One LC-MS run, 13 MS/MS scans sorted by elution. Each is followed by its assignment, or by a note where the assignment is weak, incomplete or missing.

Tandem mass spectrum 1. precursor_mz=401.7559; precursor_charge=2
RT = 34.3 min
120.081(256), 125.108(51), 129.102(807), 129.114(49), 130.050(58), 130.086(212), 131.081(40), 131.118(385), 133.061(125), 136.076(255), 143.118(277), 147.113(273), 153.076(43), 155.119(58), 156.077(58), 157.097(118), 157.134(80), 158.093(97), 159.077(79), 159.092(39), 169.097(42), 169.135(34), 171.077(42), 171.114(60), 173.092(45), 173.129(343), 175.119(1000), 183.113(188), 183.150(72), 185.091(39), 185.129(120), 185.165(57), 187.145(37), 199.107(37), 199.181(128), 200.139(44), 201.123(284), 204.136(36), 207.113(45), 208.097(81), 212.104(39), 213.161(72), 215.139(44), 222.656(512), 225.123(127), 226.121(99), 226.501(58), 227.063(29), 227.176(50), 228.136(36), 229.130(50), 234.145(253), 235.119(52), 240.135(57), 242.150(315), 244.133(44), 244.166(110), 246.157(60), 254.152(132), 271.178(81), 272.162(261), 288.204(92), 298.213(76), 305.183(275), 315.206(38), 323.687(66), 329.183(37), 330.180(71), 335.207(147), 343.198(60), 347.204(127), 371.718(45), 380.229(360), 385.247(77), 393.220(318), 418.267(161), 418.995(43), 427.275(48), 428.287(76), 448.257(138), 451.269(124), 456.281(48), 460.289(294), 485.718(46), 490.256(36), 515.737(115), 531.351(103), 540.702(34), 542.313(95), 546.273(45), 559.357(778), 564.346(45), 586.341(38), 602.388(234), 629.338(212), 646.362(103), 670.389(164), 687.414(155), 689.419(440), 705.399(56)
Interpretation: LSALIASK
Reliability: 99%
Formula: C36H67N9O11 | Intensity explained: 30% | Bonds covered: 7 of 7
Fragment annotation:
147.113 y1
234.145 y2
305.183 y3
418.267 y4
531.351 y5
602.388 y6
689.419 y7
201.123 b2
272.162 b3
385.247 b4
129.102 y1-H2O
130.086 y1-NH3
183.113 b2-H2O
254.152 b3-H2O
173.129 a2
244.166 a3
298.213 int(ALI)

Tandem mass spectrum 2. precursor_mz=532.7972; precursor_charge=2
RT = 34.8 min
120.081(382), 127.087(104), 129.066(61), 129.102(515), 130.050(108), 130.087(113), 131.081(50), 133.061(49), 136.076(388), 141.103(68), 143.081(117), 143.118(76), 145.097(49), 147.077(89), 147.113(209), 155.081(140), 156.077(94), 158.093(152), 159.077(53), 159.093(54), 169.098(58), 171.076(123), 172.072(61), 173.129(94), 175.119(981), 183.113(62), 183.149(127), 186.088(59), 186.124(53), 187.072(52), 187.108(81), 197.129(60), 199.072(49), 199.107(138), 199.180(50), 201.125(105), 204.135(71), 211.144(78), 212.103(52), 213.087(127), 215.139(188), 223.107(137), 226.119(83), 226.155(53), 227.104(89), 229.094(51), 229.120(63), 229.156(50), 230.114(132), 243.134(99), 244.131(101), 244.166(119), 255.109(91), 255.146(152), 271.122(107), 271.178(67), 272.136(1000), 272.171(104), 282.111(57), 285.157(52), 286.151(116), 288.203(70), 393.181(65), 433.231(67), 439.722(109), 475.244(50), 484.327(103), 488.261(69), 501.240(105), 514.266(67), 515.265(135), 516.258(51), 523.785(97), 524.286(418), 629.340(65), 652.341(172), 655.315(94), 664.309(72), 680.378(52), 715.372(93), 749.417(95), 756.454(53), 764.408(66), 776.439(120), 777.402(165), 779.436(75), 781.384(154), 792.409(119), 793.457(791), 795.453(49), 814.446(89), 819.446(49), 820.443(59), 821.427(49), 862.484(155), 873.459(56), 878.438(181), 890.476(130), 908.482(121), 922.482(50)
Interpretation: MREVLYPR isolated at M+1
Reliability: 80%
Could also be: something else - 20%
Fragment annotation:
175.119 y1
272.171 y2
776.439 y6
516.258 b4
629.340 b5
792.409 b6
158.093 y1-NH3
255.146 y2-NH3
271.122 b2-NH3
764.408 a6
523.785 precursor-NH3++
136.076 immonium Y
524.286 precursor-NH3++ 13C

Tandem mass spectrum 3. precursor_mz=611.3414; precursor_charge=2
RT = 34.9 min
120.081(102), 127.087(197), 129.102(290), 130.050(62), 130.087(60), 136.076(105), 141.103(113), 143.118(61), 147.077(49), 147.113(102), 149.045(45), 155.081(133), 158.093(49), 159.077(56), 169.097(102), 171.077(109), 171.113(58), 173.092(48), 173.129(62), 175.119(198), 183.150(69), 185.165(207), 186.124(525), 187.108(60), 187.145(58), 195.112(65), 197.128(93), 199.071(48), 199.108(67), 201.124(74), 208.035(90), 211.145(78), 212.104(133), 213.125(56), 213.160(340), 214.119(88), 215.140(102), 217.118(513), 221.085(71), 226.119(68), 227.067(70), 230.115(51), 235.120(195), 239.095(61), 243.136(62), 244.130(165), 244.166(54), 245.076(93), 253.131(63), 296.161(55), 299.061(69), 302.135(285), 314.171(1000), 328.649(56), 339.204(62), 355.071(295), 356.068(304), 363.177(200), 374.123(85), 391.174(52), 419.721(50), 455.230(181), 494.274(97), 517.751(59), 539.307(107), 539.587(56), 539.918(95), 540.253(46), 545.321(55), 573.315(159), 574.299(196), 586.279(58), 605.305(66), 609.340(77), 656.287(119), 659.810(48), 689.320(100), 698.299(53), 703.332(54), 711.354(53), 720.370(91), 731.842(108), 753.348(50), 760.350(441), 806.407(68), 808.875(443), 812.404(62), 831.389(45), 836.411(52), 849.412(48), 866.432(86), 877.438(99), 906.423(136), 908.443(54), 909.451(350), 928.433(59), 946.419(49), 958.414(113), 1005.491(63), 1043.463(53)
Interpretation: VLVPTGDHINR isolated at M+1
Reliability: 85%
Could also be: something else - 15%
Formula: C53H89N17O16 | Intensity explained: 13% | Bonds covered: 6 of 10
Fragment annotation:
175.119 y1
539.307 y4
711.354 y6
812.404 y7
909.451 y8
455.230 y8++
213.160 b2
158.093 y1-NH3
185.165 a2

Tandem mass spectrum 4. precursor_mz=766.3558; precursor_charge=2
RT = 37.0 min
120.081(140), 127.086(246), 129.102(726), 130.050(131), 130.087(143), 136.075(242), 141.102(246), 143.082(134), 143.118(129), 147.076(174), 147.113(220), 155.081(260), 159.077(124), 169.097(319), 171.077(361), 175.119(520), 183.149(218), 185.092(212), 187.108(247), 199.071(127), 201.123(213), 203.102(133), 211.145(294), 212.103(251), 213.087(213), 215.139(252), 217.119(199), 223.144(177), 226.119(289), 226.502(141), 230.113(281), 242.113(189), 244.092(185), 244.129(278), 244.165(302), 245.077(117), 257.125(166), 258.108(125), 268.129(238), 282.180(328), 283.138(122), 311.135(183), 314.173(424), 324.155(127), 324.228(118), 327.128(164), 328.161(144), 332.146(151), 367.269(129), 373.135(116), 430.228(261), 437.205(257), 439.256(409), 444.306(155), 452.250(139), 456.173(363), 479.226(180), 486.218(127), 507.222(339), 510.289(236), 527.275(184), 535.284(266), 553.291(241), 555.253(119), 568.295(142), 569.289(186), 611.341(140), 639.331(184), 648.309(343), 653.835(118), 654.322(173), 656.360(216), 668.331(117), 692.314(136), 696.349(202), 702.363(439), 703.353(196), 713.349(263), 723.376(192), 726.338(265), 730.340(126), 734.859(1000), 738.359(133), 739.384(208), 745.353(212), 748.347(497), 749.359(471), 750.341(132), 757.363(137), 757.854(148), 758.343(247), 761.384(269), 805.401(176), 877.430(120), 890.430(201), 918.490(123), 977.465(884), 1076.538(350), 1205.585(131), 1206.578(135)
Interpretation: DPNEVSEISNANSR
Reliability: 99%
Formula: C60H98N20O27 | Intensity explained: 18% | Bonds covered: 8 of 13
Fragment annotation:
175.119 y1
648.309 y6
761.384 y7
890.430 y8
977.465 y9
1076.538 y10
1205.585 y11
213.087 b2
327.128 b3
456.173 b4
437.205 y8-NH3++
185.092 a2
757.854 precursor-NH3++
1206.578 y11 13C

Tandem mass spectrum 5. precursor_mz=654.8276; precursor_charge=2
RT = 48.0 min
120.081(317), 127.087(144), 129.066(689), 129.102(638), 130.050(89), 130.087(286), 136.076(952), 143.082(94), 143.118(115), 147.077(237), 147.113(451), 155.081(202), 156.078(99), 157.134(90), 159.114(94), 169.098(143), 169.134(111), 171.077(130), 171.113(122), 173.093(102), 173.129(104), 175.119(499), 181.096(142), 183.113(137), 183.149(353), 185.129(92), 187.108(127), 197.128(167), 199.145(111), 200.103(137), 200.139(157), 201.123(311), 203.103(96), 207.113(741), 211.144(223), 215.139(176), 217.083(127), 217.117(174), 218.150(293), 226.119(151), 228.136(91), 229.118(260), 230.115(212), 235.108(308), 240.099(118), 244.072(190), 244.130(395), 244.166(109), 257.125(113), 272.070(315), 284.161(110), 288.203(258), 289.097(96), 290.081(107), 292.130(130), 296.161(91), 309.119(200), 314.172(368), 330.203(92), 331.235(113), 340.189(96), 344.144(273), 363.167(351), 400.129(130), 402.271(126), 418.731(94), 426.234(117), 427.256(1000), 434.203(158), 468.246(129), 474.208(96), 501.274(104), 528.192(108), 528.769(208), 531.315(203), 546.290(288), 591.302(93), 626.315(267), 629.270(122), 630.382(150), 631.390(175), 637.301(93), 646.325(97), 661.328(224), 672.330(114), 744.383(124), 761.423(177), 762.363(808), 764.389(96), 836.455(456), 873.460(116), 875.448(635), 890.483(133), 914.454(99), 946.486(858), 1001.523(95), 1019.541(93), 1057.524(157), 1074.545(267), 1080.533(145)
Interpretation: AYQALTDE(me)EVR
Reliability: 40%
Could also be: AYQALTDEE(me)VR - 40%; something else - 20%
The fragments leave the site open.
Fragment annotation (best match):
175.119 y1
546.290 y4
762.363 y6
875.448 y7
946.486 y8
1074.545 y9
235.108 b2
363.167 b3
434.203 b4
1057.524 y9-NH3
528.769 y9-H2O++
207.113 a2
136.076 immonium Y

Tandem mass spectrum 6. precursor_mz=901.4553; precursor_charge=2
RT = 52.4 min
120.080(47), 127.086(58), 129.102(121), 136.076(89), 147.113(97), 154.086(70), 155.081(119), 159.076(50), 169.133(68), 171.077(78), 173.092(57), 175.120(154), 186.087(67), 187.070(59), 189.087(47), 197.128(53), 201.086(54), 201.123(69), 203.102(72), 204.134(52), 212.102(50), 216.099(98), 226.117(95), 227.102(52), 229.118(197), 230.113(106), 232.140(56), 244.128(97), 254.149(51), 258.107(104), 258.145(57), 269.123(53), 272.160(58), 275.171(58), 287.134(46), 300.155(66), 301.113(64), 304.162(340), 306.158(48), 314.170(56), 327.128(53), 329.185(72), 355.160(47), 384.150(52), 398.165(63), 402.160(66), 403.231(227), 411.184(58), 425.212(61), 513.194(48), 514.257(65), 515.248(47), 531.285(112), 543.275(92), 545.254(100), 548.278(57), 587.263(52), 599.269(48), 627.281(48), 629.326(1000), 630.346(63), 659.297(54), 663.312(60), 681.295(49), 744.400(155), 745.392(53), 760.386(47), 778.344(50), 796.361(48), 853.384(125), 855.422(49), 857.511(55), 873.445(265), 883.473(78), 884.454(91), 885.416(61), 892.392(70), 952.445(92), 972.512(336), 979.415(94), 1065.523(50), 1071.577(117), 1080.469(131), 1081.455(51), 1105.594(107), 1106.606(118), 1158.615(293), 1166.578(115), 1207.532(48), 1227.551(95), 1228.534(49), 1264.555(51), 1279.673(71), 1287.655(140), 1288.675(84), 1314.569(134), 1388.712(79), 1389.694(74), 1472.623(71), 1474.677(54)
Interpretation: unknown

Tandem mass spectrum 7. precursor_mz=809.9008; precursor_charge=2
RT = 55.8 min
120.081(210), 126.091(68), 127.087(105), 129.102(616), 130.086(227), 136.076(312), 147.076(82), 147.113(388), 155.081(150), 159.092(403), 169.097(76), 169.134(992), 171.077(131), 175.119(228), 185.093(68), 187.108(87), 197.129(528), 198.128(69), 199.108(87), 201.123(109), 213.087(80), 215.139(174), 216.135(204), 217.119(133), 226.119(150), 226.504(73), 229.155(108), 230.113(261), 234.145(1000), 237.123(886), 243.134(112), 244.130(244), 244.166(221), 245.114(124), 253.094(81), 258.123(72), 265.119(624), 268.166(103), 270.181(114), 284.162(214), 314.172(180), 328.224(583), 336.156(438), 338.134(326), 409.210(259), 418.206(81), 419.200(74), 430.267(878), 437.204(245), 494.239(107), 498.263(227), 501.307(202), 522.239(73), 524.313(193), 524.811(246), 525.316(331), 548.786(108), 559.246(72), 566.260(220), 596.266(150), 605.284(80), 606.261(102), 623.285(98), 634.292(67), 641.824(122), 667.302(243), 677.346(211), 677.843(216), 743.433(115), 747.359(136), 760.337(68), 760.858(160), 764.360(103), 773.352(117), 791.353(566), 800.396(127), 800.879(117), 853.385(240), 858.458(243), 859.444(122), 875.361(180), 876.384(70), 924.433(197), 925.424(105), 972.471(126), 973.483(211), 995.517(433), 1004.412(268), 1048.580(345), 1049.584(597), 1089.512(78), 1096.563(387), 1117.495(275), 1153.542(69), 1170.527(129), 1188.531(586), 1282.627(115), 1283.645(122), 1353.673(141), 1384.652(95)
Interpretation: TYAWTHDELAPVSK isolated at M+1
Reliability: 99%
Formula: C74H108N18O23 | Intensity explained: 60% | Bonds covered: 11 of 13
Fragment annotation:
147.113 y1
234.145 y2
430.267 y4
501.307 y5
743.433 y7
858.458 y8
995.517 y9
498.263 y9++
1096.563 y10
548.786 y10++
1282.627 y11
641.824 y11++
1353.673 y12
677.346 y12++
265.119 b2
336.156 b3
522.239 b4
623.285 b5
760.337 b6
875.361 b7
1004.412 b8
1117.495 b9
559.246 b9++
1188.531 b10
1384.652 b12
129.102 y1-H2O
130.086 y1-NH3
216.135 y2-H2O
217.119 y2-NH3
1170.527 b10-H2O
634.292 b11-H2O++
237.123 a2
494.239 a4
800.396 precursor-H2O++
800.879 precursor-NH3++
169.097 int(AP)
169.134 int(PV-CO)
187.108 int(VS)
197.129 int(PV)
215.139 int(EL-CO)
243.134 int(EL)
253.094 int(HD)
258.123 int(AW)
268.166 int(APV)
284.162 int(PVS)
314.172 int(ELA)
136.076 immonium Y
159.092 immonium W
677.843 y12++ 13C

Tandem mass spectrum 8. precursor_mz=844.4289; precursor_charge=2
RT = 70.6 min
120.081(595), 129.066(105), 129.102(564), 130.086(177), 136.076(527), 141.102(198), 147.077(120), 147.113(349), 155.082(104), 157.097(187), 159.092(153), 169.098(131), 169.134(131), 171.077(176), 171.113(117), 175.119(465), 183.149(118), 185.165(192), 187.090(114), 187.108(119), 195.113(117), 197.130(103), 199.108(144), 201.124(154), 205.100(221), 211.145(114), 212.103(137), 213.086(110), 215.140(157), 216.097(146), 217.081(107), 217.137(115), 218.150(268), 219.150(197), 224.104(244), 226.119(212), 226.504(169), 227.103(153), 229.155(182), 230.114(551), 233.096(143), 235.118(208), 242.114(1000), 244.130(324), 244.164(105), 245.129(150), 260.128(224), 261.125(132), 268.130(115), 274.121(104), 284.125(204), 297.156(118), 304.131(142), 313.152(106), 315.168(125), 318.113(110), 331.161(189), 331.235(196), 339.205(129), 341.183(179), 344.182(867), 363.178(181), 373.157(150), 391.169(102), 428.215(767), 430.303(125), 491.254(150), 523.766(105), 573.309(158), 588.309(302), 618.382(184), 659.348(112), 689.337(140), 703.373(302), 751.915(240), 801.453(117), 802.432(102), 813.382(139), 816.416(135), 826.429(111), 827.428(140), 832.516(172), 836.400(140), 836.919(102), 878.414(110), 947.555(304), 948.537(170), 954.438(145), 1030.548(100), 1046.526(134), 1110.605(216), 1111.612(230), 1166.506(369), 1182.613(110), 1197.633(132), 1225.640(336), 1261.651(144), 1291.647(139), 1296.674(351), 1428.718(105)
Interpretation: ASTMADYDTLSTVIAK isolated at M+1
Reliability: 90%
Formula: C72H119N17O27S | Intensity explained: 29% | Bonds covered: 11 of 15
Fragment annotation:
147.113 y1
218.150 y2
331.235 y3
430.303 y4
618.382 y6
832.516 y8
947.555 y9
1110.605 y10
1225.640 y11
1296.674 y12
260.128 b3
391.169 b4
129.102 y1-H2O
130.086 y1-NH3
201.124 y2-NH3
242.114 b3-H2O
373.157 b4-H2O
304.131 int(TMA)
318.113 int(MAD)
136.076 immonium Y
1111.612 y10 13C

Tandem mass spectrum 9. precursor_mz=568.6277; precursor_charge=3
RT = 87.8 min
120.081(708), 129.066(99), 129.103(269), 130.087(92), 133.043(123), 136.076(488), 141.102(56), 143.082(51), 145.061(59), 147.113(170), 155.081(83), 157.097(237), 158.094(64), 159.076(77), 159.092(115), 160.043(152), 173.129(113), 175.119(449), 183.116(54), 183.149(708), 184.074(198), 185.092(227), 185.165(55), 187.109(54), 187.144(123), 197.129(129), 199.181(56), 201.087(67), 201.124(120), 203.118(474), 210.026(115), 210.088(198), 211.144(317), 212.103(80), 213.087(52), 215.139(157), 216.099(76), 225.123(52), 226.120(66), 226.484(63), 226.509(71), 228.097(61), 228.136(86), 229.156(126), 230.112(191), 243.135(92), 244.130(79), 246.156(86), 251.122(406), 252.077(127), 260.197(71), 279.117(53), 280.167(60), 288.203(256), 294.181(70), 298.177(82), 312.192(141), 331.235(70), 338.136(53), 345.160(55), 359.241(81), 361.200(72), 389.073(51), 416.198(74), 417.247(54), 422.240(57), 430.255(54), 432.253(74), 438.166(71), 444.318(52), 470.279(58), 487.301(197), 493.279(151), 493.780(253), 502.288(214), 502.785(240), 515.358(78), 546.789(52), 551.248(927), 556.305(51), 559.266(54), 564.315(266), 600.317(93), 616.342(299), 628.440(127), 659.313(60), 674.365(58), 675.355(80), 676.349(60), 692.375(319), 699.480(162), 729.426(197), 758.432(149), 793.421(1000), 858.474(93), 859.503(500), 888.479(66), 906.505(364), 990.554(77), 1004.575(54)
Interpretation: NTQTTLDAELEQIAR isolated at M+1
Reliability: 90%
Formula: C70H119N21O28 | Intensity explained: 10% | Bonds covered: 8 of 14
Fragment annotation:
175.119 y1
246.156 y2
359.241 y3
487.301 y4
616.342 y5
729.426 y6
858.474 y7
216.099 b2
158.094 y1-NH3
470.279 y4-NH3

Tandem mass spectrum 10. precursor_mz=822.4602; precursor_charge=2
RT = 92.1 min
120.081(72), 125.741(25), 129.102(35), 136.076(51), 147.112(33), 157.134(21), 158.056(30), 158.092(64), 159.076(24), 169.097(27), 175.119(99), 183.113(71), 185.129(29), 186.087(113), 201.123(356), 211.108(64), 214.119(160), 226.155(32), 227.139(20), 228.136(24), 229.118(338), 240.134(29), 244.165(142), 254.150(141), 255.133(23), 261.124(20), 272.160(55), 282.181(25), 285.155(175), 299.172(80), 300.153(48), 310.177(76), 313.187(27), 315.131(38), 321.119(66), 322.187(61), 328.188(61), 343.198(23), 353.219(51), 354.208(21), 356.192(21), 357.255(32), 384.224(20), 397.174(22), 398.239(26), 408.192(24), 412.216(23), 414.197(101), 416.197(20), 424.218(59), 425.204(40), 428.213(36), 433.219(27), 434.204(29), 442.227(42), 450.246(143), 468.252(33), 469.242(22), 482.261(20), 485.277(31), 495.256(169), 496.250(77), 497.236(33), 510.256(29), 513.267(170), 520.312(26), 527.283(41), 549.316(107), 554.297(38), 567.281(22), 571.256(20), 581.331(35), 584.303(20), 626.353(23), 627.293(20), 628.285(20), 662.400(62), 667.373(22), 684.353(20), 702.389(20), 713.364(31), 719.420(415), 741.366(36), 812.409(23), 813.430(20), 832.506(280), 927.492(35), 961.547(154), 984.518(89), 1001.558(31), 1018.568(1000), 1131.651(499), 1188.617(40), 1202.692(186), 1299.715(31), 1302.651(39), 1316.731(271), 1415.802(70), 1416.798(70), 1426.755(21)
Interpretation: no reliable match

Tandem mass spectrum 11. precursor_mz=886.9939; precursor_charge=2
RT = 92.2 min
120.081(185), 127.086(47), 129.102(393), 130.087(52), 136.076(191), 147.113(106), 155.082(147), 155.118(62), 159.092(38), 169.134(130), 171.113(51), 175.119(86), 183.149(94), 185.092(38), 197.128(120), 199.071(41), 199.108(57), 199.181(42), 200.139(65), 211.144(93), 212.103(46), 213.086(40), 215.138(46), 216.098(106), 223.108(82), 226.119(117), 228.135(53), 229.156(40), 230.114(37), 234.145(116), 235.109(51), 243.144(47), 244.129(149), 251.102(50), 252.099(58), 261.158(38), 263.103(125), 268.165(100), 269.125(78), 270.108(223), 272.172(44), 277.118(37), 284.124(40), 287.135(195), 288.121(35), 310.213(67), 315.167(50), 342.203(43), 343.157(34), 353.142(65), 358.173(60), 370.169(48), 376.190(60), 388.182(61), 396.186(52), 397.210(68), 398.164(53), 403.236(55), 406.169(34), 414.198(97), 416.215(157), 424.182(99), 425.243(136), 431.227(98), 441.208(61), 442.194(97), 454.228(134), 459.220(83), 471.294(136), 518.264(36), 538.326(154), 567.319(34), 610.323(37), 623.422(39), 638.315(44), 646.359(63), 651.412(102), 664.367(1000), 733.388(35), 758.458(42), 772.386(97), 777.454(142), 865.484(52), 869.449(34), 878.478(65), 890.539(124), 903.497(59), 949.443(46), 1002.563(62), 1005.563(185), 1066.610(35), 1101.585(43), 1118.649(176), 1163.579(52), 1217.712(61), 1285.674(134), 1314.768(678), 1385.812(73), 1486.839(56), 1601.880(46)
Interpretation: (carb)-KDTAPVIDLLPLGYSK
Reliability: 65%
Could also be: K(carb)DTAPVIDLLPLGYSK - 25%
The fragments leave the site open.
Fragment annotation (best match):
147.113 y1
234.145 y2
397.210 y3
454.228 y4
567.319 y5
664.367 y6
777.454 y7
890.539 y8
1005.563 y9
1118.649 y10
1217.712 y11
1314.768 y12
1385.812 y13
1486.839 y14
1601.880 y15
287.135 b2
388.182 b3
459.220 b4
129.102 y1-H2O
130.087 y1-NH3
646.359 y6-H2O
269.125 b2-H2O
270.108 b2-NH3
370.169 b3-H2O
441.208 b4-H2O
442.194 b4-NH3
638.315 b6-NH3
431.227 a4
878.478 precursor-NH3++
169.134 int(PV-CO)
171.113 int(LG)
183.149 int(LP-CO)
197.128 int(PV)
211.144 int(LP)
223.108 int(YS-CO)
251.102 int(YS)
268.165 int(APV)
288.121 int(DTA)
310.213 int(PVI)
342.203 int(IDL)
425.243 int(PVID)
518.264 int(PLGYS)
538.326 int(PVIDL)
651.412 int(PVIDLL)
136.076 immonium Y

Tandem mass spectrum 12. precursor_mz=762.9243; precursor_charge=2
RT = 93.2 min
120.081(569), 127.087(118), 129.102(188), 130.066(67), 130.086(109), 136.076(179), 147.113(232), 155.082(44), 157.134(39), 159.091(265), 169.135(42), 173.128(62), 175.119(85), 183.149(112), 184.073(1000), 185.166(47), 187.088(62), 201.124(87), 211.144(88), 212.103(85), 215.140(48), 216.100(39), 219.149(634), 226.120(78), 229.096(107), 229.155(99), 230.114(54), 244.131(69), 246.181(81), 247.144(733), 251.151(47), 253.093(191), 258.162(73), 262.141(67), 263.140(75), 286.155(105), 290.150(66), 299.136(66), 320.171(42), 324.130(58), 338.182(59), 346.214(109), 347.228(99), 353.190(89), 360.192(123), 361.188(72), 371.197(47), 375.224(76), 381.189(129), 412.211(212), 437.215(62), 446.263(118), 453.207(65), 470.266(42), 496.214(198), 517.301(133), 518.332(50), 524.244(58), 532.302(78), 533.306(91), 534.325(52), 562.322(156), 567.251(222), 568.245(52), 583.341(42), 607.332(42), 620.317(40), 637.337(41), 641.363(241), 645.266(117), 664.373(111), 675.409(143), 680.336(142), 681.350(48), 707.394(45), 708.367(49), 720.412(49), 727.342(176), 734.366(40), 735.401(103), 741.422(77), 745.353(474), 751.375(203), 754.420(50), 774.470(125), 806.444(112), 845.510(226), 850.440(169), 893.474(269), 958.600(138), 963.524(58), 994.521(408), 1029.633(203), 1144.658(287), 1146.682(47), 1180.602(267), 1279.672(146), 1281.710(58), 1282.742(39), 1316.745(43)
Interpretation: (carb)-SLHDALAVLSQTVK
Reliability: 85%
Could also be: something else - 15%
Formula: C66H113N19O22 | Intensity explained: 31% | Bonds covered: 11 of 13
Fragment annotation:
147.113 y1
246.181 y2
347.228 y3
562.322 y5
675.409 y6
774.470 y7
845.510 y8
958.600 y9
1029.633 y10
1144.658 y11
1281.710 y12
641.363 y12++
244.131 b2
381.189 b3
496.214 b4
567.251 b5
680.336 b6
751.375 b7
850.440 b8
963.524 b9
1279.672 b12
129.102 y1-H2O
130.086 y1-NH3
229.155 y2-NH3
226.120 b2-H2O
681.350 b13-NH3++
353.190 a3
754.420 precursor-NH3++
324.130 int(HDA)
437.215 int(LHDA)

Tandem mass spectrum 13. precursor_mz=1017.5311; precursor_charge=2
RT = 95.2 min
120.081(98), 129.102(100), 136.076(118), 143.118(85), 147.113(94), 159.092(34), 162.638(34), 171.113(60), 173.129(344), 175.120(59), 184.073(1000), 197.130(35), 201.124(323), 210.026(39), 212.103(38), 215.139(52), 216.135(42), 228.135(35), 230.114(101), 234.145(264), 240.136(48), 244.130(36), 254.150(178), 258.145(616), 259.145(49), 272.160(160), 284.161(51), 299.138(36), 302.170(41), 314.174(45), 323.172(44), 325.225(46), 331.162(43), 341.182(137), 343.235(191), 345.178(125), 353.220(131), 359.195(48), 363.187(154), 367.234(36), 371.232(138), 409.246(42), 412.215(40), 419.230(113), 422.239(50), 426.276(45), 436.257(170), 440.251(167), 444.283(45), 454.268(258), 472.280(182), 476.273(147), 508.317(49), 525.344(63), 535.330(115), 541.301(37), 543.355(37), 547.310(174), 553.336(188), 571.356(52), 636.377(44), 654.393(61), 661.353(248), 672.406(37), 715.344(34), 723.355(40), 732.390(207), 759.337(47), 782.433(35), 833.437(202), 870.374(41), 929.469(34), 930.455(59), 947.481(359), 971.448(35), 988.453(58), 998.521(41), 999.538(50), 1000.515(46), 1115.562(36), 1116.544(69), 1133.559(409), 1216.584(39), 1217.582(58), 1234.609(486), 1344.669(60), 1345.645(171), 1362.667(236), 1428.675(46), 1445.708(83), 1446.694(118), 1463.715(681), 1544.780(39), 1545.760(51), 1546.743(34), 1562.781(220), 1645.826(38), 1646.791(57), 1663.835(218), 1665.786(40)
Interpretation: unidentified

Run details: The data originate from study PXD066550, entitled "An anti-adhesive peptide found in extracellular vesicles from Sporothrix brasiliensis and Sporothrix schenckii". This one is from Sporothrix sp. Peptides were generated by digestion with trypsin. Tandem mass spectra were obtained on Orbitrap Exploris 480 by means of HCD fragmentation.